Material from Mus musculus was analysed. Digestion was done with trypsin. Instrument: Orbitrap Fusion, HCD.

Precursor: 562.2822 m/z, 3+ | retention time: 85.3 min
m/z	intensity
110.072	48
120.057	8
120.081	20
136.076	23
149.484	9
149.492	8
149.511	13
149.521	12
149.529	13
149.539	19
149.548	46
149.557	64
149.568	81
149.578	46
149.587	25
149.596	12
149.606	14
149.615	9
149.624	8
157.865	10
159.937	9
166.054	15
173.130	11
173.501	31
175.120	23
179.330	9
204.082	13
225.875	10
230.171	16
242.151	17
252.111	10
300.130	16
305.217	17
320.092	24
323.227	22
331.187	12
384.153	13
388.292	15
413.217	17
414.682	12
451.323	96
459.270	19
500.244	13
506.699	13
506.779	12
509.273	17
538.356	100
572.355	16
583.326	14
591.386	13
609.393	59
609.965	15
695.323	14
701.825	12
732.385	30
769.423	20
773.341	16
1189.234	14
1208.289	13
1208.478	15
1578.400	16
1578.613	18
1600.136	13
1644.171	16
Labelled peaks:
- 451.32: y1
- 538.36: y2
- 609.39: y3
- 769.42: y4
- 242.15: b2
- 413.22: b4
- 583.33: b6
- 591.39: y3-H2O
- 509.27: b5-NH3
- 300.13: int(QGN)
- 320.09: int(GM[+15.9949]D)
- 305.22: intact tag
Candidates, best first:
1) LQGNIGM[+15.9949]DAC[+57.0215]ASK[+304.2071] (confidence 0.99)
Mods: oxidation on M7, carbamidomethylation on C10 and a TMTpro tag on K13
Precursor error: +0.2 ppm
Explained intensity: 30%
Bond coverage: 7 of 12
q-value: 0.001
Taxon: Mus musculus
Precursor neutral mass: 1683.825 Da